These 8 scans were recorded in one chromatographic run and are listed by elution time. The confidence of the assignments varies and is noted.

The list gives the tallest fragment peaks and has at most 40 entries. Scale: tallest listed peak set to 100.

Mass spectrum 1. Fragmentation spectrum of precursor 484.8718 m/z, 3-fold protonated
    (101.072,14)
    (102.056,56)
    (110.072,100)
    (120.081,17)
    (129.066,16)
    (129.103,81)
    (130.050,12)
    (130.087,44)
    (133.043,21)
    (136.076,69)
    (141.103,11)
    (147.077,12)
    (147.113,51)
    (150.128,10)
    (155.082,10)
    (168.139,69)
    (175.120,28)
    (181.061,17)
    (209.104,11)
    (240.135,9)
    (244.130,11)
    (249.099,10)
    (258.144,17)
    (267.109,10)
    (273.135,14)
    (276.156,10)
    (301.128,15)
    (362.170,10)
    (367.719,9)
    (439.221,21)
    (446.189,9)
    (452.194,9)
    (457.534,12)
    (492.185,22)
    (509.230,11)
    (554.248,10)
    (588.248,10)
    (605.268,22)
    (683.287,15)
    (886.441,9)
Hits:
1. ENEHLM(+15.99)EDYEK (0.99)
Share of listed intensity explained: 59%
Neutral mass: 1451.594 Da
Termini: one end was not made by the enzyme
Peak assignments:
102.06: a1
110.07: imm. H
129.10: y1-H2O
130.09: y1-NH3
136.08: imm. Y
147.11: y1
249.10: EH-H2O internal
258.14: y2-H2O
267.11: EH internal
276.16: y2
439.22: y3
492.19: b4-H2O
554.25: y4
605.27: y9^2+
683.29: y5

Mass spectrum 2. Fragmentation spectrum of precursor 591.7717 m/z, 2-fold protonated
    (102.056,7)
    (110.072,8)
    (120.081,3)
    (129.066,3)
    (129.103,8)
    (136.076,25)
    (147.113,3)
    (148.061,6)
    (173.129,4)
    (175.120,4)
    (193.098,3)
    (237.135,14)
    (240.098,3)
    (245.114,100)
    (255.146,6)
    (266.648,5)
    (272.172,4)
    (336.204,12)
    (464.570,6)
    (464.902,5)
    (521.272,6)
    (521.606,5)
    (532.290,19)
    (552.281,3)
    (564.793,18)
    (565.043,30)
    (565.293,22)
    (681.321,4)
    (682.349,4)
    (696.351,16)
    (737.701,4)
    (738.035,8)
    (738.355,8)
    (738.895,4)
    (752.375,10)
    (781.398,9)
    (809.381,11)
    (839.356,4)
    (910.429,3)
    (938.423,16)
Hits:
1. VHVSEEGAEPE (0.99)
Share of listed intensity explained: 43%
Neutral mass: 1181.529 Da
Termini: one end was not made by the enzyme
Peak assignments:
102.06: imm. E
110.07: imm. H
129.07: GA internal
148.06: y1
237.14: b2
245.11: y2
336.20: b3
552.28: b5
681.32: b6
809.38: b8
910.43: a9
938.42: b9

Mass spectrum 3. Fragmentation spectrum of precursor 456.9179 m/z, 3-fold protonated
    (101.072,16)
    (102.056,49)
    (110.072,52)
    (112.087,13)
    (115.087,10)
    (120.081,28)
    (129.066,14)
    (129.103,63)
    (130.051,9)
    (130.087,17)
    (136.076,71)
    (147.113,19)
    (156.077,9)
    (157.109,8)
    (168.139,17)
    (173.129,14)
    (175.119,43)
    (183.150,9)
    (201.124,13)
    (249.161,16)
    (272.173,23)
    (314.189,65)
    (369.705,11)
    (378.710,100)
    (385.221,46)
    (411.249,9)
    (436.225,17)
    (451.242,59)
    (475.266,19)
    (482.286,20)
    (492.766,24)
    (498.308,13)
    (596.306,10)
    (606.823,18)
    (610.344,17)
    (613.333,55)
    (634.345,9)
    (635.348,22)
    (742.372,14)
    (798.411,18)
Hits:
1. RLDIN(+0.98)EGAARPR (0.99)
Share of listed intensity explained: 61%
Neutral mass: 1367.732 Da
Peak assignments:
101.07: GA-CO internal
102.06: imm. E
112.09: imm. R-NH3
129.07: GA internal
157.11: y1-H2O
175.12: y1
272.17: y2
314.19: y6^2+
369.71: y7-H2O^2+
378.71: y7^2+
385.22: b3
411.25: y3-NH3
436.23: y8^2+
451.24: prec-NH3^3+
482.29: y4-NH3
492.77: y9^2+
498.31: b4
596.31: b5-NH3
606.82: y11^2+
610.34: y6-NH3
613.33: b5
742.37: b6

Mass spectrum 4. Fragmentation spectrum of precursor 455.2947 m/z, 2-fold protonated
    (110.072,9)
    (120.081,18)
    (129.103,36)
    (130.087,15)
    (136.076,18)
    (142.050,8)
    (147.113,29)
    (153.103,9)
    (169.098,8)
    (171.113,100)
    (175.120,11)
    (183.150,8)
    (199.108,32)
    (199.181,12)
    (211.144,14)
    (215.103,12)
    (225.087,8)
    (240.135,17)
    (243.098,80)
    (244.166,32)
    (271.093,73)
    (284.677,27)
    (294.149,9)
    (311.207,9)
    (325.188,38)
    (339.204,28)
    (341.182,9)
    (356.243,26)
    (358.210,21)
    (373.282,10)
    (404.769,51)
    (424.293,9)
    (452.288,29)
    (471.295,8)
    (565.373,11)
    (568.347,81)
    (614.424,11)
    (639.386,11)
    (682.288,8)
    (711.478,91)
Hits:
1. QILPPLAR isolated at M+2 (0.20)
2. PLVPEKPK isolated at M+2 (0.05)
More than one peptide fits the precursor and some of the fragments.
Neutral mass: 908.575 Da (M+2 peak)
Peak assignments, assuming the first:
175.12: y1
424.29: a4
452.29: b4

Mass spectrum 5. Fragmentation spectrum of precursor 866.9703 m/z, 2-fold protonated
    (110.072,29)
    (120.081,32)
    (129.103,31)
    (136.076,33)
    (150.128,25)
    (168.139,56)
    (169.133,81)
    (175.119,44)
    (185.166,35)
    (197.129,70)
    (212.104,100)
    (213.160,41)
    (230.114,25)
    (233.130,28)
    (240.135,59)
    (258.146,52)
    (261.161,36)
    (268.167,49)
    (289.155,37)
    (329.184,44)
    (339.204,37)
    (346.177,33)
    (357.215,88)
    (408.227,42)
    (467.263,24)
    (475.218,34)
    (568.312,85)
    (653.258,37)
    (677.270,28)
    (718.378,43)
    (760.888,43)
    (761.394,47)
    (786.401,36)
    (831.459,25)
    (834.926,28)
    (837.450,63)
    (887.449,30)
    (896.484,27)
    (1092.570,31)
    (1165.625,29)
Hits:
1. VLAGDK(+57.02)NFITAEELR (0.30)
2. VLAGD(+57.02)KNFITAEELR (0.10)
Too few site-determining ions to place the modification firmly.
Neutral mass: 1731.926 Da
Peak assignments, assuming the first:
120.08: imm. F
175.12: y1
185.17: a2
213.16: b2
718.38: y6
760.89: y13^2+
761.39: y13^2+ 13C
831.46: y7
1092.57: y9

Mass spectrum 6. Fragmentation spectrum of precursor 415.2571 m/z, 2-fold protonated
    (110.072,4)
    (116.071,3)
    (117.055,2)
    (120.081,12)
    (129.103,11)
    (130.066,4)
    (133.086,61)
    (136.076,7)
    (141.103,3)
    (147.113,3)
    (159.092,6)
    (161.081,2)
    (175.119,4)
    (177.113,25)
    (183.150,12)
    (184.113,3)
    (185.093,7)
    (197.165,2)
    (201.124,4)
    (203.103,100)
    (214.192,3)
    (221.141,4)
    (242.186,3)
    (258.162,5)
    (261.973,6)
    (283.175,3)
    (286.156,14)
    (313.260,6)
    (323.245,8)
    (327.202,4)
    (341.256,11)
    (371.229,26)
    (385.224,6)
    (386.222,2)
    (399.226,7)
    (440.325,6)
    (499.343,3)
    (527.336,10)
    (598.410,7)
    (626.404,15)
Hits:
1. TTKIHTK isolated at M+1 (0.40)
Neutral mass: 828.500 Da (M+1 peak)
Peak assignments:
110.07: imm. H
129.10: y1-H2O
147.11: y1
185.09: b2-H2O
203.10: b2
385.22: y3
626.40: y5

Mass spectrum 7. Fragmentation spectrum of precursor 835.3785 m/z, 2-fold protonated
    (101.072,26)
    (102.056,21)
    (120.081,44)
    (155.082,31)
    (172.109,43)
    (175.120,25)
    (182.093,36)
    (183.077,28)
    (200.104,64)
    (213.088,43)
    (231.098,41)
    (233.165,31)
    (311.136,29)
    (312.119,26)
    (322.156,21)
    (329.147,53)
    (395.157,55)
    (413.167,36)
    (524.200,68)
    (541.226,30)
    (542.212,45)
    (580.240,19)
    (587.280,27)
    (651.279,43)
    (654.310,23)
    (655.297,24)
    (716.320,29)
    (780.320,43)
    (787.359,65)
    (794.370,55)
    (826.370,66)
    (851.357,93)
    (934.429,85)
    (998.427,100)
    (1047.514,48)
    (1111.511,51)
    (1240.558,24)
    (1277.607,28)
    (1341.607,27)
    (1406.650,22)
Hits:
1. QAETELFAEAEEM(+15.99)R (0.99)
Share of listed intensity explained: 86%
Neutral mass: 1668.742 Da
Termini: one end was not made by the enzyme
Peak assignments:
101.07: a1
102.06: imm. E
120.08: imm. F
172.11: a2
175.12: y1
182.09: b2-H2O
183.08: b2-NH3
200.10: b2
213.09: ET-H2O internal
231.10: ET internal
311.14: b3-H2O
312.12: b3-NH3
322.16: y2
329.15: b3
413.17: b4-NH3
541.23: b5-H2O
542.21: b5-NH3
580.24: y4
587.28: y5-CH4SO
651.28: y5
654.31: b6-H2O
655.30: b6-NH3
716.32: y6-CH4SO
780.32: y6
787.36: y7-CH4SO
826.37: prec-H2O^2+
851.36: y7
934.43: y8-CH4SO
998.43: y8
1047.51: y9-CH4SO
1111.51: y9
1240.56: y10
1277.61: y11-CH4SO
1341.61: y11
1406.65: y12-CH4SO

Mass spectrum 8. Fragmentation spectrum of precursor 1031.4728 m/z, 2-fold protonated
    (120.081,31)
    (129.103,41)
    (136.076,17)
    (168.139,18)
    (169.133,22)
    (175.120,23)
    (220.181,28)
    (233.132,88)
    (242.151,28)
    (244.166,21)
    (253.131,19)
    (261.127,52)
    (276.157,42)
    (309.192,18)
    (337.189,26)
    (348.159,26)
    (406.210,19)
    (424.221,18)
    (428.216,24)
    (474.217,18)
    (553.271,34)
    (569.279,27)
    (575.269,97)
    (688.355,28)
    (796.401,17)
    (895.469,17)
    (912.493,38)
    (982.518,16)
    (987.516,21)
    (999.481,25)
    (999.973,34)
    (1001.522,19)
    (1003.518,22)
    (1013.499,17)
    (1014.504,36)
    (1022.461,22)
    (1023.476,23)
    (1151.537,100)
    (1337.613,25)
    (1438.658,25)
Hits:
1. M(+15.99)ISEFTWPNHDLPSDKE (0.99)
Share of listed intensity explained: 46%
Neutral mass: 2060.931 Da
Termini: one end was not made by the enzyme
Peak assignments:
120.08: imm. F
233.13: a2
261.13: b2
276.16: y2
348.16: b3
428.22: PSDK internal
575.27: y5
688.36: y6
1022.46: prec-H2O^2+
1151.54: y10
1337.61: y11
1438.66: y12

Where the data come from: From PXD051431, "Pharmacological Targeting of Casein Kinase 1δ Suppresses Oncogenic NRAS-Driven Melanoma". Sample species: Homo sapiens. The study asks how oncogenic NRAS Q61 mutants are stabilised in melanoma and identifies CK1δ and the deubiquitinase USP46 as regulators. Tandem affinity purification coupled to mass spectrometry was used to find interactors of FLAG-S-tagged NRAS Q61R and USP46, compared with an empty vector control, in melanoma cells. Recorded for this sample: strain: SK-MEL-103; material: cells; treatment: bait: FLAG-S-NRAS Q61R; extract: tandem affinity purification (anti-FLAG then S-protein). Protease: trypsin. Instrument: Q Exactive, HCD.